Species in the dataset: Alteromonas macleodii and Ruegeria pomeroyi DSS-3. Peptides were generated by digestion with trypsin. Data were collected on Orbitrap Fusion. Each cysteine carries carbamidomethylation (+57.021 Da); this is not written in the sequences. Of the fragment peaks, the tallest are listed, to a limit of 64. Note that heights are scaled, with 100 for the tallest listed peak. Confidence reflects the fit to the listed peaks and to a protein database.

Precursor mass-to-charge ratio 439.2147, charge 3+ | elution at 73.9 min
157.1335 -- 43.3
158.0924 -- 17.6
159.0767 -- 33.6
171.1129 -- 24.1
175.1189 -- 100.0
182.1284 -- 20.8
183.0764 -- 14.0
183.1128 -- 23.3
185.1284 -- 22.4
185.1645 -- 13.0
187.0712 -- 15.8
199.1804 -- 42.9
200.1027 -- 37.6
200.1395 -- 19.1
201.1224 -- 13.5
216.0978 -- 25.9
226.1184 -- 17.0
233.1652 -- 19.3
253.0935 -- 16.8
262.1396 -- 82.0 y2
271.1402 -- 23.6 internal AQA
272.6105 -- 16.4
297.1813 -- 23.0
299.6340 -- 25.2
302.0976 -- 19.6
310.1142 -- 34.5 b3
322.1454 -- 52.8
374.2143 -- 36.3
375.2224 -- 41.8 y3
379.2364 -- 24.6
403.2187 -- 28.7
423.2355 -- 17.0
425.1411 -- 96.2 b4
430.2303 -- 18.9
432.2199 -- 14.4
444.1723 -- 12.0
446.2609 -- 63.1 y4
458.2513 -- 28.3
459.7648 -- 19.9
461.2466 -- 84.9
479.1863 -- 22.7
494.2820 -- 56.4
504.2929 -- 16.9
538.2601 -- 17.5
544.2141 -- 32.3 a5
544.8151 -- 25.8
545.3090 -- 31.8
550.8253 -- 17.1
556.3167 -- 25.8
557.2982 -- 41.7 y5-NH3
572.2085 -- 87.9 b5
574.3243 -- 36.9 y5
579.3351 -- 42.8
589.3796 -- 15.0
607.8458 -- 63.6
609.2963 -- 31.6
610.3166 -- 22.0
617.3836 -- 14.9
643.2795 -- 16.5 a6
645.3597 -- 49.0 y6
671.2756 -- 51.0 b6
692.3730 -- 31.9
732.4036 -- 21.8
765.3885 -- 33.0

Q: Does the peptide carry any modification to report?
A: No modifications to list.

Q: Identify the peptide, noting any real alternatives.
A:
1. DGHDFVAQALDK (confidence 0.99)

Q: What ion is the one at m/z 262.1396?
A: That's y2 at m/z 262.1396, in other words the last 2 residues (DK), charge 1+.

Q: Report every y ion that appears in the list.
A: y2, y3, y4, y5 and y6.

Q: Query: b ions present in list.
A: b3, b4, b5 and b6.

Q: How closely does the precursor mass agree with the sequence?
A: Error +1.4 ppm vs. calculated m/z 439.2141.